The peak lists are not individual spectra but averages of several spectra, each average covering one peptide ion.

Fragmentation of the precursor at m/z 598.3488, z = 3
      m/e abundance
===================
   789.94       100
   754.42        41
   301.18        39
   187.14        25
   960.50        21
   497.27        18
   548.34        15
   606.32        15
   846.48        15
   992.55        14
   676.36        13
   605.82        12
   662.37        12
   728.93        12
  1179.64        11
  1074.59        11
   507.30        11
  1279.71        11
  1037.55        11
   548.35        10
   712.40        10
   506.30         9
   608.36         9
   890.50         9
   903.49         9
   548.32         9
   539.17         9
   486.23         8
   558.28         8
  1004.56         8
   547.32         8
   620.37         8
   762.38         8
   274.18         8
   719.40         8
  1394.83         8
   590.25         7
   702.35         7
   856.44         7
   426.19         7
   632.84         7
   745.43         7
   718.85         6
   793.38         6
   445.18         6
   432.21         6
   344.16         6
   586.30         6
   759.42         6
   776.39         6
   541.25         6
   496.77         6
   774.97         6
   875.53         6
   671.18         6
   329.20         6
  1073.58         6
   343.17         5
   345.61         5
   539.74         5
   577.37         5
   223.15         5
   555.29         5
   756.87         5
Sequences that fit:
* TLAAILHLGNIEFVPGK | near certain
Modifications: none | Calculated monoisotopic mass: 1792.0247 Da | Explained intensity: 44% | Source protein: Protein OPAQUE1 (O1, K7U9N8) | Residues: 320-336 | Protein's organism: Zea mays | Residues whose order the peaks leave open: A4-I5, N10-I11, F13-V14, P15-K17
Peak assignments:
a2	187.14
y3	301.18
y5	547.32
y11^2	605.82
y11^2 iso1	606.32
y12^2	662.37
y6	676.36
y14^2	754.42
y15^2	789.94
y16^2	846.48
y8	903.49
y9	960.50
y10	1073.58

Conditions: The sample was sourced from Zea mays. Fragmentation mode: CID.